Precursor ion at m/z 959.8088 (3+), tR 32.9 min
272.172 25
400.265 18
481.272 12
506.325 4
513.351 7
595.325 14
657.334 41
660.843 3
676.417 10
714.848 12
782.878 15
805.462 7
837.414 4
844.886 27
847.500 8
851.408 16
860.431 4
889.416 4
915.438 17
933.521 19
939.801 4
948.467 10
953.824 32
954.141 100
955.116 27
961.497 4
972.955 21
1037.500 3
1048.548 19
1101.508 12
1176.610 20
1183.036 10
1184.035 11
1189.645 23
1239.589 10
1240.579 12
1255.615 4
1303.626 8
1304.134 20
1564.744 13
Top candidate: RLVHGGQVNLDMEDHQDQEYIKPR
Probability correct: 99%
PTMs: none
Mass error: +2.0 ppm
Protein match: UBX domain-containing protein 2B (UBXN2B, Q14CS0)
Protein positions: 186-209
Species: Homo sapiens
Neutral mass: 2876.405 Da
Order not shown by the fragments: R1-H4, G5-V8, L10-D11, P23-R24
Ions assigned: y2 (272.172), y3 (400.265), b9^2+ (481.272), b4 (506.325), y4 (513.351), b11^2+ (595.325), y10^2+ (657.334), b12^2+ (660.843), y5 (676.417), y11^2+ (714.848), b14^2+ (782.878), y6 (805.462), y13^2+ (844.886), b8 (847.500), b15^2+ (851.408), b16^2+ (915.438), y7 (933.521), p-NH3^3+ (954.141), b17^2+ (972.955), y8 (1048.548), b19^2+ (1101.508), y9 (1176.610), b20^2+ (1183.036), b11 (1189.645), b21^2+ (1239.589), b22^2+ (1303.626), b22^2+ M+1 (1304.134), b14 (1564.744)

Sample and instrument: Sample: Homo sapiens. The experiment used HCD for fragmentation.